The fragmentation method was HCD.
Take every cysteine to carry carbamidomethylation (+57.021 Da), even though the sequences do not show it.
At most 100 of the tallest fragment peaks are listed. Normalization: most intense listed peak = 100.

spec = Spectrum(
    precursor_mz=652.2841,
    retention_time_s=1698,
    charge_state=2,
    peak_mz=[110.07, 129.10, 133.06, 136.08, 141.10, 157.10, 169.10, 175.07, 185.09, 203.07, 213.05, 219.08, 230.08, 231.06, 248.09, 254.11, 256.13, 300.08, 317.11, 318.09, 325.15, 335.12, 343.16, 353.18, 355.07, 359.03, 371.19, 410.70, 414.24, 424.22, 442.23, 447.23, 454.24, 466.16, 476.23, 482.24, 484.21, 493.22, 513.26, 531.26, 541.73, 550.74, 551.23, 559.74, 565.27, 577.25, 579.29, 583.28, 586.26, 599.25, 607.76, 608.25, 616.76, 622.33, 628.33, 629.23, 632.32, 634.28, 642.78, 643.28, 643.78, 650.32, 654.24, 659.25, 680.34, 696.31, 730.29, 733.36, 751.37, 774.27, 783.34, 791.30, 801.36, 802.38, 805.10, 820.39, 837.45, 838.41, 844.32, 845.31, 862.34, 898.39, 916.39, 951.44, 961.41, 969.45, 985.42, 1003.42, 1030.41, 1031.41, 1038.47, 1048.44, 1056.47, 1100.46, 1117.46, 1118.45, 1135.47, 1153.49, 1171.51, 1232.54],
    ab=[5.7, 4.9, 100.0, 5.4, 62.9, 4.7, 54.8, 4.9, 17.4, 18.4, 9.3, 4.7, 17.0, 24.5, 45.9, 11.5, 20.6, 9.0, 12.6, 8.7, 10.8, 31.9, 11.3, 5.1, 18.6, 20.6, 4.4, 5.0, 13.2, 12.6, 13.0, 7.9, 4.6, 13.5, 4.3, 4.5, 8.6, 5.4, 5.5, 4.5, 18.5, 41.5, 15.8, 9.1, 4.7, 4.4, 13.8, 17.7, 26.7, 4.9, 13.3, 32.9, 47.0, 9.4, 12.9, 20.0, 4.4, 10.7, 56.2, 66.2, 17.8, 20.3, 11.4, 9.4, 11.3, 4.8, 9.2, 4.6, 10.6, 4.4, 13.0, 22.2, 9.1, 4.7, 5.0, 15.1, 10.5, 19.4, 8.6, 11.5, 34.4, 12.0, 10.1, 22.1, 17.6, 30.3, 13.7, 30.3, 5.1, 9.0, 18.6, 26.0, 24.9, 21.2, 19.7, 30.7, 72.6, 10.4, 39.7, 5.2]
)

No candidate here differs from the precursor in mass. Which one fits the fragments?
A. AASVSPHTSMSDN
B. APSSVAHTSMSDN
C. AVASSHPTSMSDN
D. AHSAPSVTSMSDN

Answer: B, APSSVAHTSMSDN. Looking at matched b and y ions, we get 16 for A, 23 for B, 14 for C and 14 for D.

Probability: 99%
Fragment ions: 110.07 immonium H; 133.06 y1; 141.10 a2; 157.10 internal PS-CO; 169.10 b2; 175.07 internal SS; 185.09 internal PS; 203.07 internal SD; 219.08 internal SM; 230.08 y2-H2O; 231.06 y2-NH3; 248.09 y2; 256.13 b3; 317.11 y3-H2O; 318.09 y3-NH3; 325.15 b4-H2O; 335.12 y3; 343.16 b4; 371.19 internal PSSV; 410.70 b9-H2O++; 414.24 a5; 424.22 b5-H2O; 442.23 b5; 466.16 y4; 513.26 b6; 577.25 b12-H2O++; 579.29 internal PSSVAH; 586.26 b12++; 607.76 y12-H2O++; 608.25 y12-NH3++; 616.76 y12++; 622.33 a7; 632.32 b7-H2O; 643.28 prec-H2O++; 650.32 b7; 654.24 y6; 733.36 b8-H2O; 751.37 b8; 774.27 y7-NH3; 791.30 y7; 820.39 b9-H2O; 838.41 b9; 844.32 y8-H2O; 845.31 y8-NH3; 862.34 y8; 951.44 b10-H2O; 961.41 y9; 969.45 b10; 1031.41 y10-NH3; 1038.47 b11-H2O; 1048.44 y10; 1056.47 b11; 1117.46 y11-H2O; 1118.45 y11-NH3; 1135.47 y11; 1153.49 b12-H2O; 1171.51 b12